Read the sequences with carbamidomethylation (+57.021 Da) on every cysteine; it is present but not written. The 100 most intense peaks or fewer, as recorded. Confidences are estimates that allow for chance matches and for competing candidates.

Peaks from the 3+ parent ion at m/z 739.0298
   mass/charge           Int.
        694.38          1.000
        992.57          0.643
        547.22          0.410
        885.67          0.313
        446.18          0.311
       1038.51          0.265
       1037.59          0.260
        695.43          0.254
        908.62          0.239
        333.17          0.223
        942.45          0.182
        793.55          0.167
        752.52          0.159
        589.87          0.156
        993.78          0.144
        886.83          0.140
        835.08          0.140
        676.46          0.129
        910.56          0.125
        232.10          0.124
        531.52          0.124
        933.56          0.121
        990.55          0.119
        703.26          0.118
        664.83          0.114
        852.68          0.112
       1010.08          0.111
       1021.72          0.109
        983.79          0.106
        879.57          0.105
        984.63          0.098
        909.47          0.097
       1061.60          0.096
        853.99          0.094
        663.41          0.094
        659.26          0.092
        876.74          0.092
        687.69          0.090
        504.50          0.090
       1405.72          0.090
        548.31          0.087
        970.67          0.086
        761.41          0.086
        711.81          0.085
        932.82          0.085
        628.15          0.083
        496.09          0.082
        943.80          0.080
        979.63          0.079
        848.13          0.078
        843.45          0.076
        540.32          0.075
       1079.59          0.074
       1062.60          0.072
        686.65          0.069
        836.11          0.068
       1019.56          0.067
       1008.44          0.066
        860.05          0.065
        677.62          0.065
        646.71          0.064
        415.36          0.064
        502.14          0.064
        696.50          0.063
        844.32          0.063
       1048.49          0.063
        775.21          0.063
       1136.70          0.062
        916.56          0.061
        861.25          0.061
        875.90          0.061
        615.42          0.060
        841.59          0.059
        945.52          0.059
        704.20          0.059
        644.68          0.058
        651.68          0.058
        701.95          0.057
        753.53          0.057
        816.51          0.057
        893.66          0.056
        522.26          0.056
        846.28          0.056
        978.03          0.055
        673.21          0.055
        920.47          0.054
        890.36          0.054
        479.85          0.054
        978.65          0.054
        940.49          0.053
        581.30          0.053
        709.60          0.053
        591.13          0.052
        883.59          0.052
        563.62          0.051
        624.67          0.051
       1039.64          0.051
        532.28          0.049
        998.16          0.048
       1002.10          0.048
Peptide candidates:
- EMDKPFLM[Oxidation]AVEDVFTITGR: 95%
Modifications: oxidation on M8; Molecular formula: C98H155N23O31S2; Calculated mass: 2214.0701 Da; Precursor mass error: -1.1 ppm; Backbone bonds with an ion: 12 of 18; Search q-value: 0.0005; Organism: Mesomycoplasma hyopneumoniae; Precursor neutral mass: 2214.068 Da; Residues whose order the peaks leave open: E1-M2, K4-M8, G18-R19
Ion assignments: 232.10 is y2; 333.17 is y3; 446.18 is y4; 540.32 is b9^2; 547.22 is y5; 548.31 is y5 13C; 589.87 is b10^2; 676.46 is y6-18; 677.62 is y6-18 13C; 694.38 is y6; 695.43 is y6 13C; 711.81 is b12^2; 752.52 is b13-18^2; 761.41 is b13^2; 793.55 is y7; 835.08 is b14^2; 843.45 is b7-18; 885.67 is b15^2; 890.36 is y8-18; 908.62 is y8; 909.47 is y8 13C; 920.47 is y16^2; 942.45 is b16^2; 978.03 is y17^2; 990.55 is b8-18; 992.57 is b17^2; 1008.44 is b8; 1037.59 is y9; 1079.59 is b9; 1136.70 is y10

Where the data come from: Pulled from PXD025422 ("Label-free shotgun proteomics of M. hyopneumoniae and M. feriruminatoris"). Species in the dataset: Mesomycoplasma hyopneumoniae 232 and Mycoplasma feriruminatoris. The sample: strain: 232; material: cells; medium: Hayflick medium without glucose with 0.5% sodium pyruvate; time: 48 h growth. Digest: trypsin. Instrument: LTQ Orbitrap Velos; fragmentation: CID. The fragment scans are low resolution (about ±0.5 m/z).